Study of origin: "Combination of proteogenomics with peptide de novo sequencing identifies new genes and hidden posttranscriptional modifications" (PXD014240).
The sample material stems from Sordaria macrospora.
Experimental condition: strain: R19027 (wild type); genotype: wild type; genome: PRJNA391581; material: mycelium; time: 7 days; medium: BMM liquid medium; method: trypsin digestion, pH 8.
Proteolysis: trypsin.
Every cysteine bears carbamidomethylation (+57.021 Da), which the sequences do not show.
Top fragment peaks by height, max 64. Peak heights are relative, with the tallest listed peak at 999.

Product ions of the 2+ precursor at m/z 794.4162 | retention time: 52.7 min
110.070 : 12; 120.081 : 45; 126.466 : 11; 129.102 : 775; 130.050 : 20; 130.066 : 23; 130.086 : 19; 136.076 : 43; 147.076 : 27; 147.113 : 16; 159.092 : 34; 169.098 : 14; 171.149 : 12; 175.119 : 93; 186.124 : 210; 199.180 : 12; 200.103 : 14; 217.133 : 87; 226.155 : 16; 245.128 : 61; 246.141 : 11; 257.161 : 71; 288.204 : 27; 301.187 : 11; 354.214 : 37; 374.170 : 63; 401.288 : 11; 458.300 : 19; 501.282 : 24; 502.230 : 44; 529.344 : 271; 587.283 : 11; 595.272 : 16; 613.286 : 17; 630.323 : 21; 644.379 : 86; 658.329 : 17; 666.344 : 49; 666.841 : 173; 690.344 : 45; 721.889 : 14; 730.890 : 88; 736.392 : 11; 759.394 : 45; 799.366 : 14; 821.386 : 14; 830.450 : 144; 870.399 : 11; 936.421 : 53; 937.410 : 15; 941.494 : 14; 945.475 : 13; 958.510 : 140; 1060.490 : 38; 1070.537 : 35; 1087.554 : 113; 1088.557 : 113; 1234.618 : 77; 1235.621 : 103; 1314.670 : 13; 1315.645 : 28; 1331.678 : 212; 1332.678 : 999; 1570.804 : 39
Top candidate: AGKPFEQWN[+0.9840]GALLR
Match confidence: very strong, 99%
Lower-ranked matches: nothing close
Formula: C73H110N20O20; Theoretical neutral mass: 1586.8205 Da; Precursor error: -1.7 ppm; Explained intensity: 37%; Bonds covered: 10 of 13; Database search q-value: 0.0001; Source protein: UDP-glucose 4-epimerase (SMACR_01166, A0A8S8ZHJ5); Protein positions: 181-194; Precursor neutral mass: 1586.818 Da; Order not fixed by the main ion series: A1-K3, G10-A11
Fragment assignments: immonium F (120.081) | immonium W (159.092) | y1 (175.119) | b3 (257.161) | y2 (288.204) | b4 (354.214) | int. PFE (374.170) | y3 (401.288) | b5 (501.282) | int. PFEQ (502.230) | y5 (529.344) | b6 (630.323) | y6 (644.379) | y11++ (666.344) | y7 (830.450) | y8-NH3 (941.494) | y8 (958.510) | y9-NH3 (1070.537) | y9 (1087.554) | y9 iso1 (1088.557) | y10 (1234.618) | y10 iso1 (1235.621) | y11 (1331.678)